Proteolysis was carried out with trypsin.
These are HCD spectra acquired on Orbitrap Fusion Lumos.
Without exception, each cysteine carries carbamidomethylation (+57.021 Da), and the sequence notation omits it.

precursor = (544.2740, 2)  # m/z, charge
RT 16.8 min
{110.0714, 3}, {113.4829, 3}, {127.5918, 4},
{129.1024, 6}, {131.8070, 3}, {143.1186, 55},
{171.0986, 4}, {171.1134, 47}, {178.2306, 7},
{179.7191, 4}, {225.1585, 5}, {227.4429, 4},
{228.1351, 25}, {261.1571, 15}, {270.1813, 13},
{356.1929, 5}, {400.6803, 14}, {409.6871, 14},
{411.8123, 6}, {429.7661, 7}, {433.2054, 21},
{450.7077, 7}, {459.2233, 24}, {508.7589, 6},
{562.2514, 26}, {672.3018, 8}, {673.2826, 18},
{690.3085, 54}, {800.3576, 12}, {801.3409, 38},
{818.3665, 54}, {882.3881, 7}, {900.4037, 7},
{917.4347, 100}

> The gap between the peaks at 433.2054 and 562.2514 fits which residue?
The step is 129.0460; glutamate (E) has residue mass 129.0426 and matches it.

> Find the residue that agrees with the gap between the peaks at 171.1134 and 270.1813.
A gap of 99.0679 fits valine (V), residue mass 99.0684.

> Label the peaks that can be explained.
ion	m/z
y2 +NK	261.1571
y4 +GD	433.2054
y5 +E	562.2514
y6 +Q	690.3085
y7 +Q	818.3665
y7^2	409.6871
y8 +V	917.4347
y8^2	459.2233
y9^2 +V	508.7589
b2 +AV	171.1134
b3 +V	270.1813
y1-H2O	129.1024
y6-H2O	672.3018
y6-NH3	673.2826
y7-H2O	800.3576
y7-NH3	801.3409
y7-H2O^2	400.6803
y8-NH3	900.4037
y8-NH3^2	450.7077
a2	143.1186
int(VQ)	228.1351
int(VQQ)	356.1929

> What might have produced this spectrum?
AVVQQEGDNK
Estimated confidence: 0.99

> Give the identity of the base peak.
m/z 917.4347 is assigned as y8, that is, the last 8 residues (VQQEGDNK), charge 1+.

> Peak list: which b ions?
b2 and b3.